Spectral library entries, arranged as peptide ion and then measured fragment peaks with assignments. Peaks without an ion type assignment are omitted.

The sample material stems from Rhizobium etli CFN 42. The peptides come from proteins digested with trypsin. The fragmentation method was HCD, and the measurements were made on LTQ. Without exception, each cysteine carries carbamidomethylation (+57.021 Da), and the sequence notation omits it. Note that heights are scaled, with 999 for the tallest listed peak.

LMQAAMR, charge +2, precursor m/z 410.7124
158.093 125 y1-NH3
175.119 767 y1
217.137 523 a2
306.160 106 y2
377.197 177 y3
448.235 521 y4
559.262 206 y5-NH3
576.294 999 y5
707.334 390 y6
Reliability: almost certain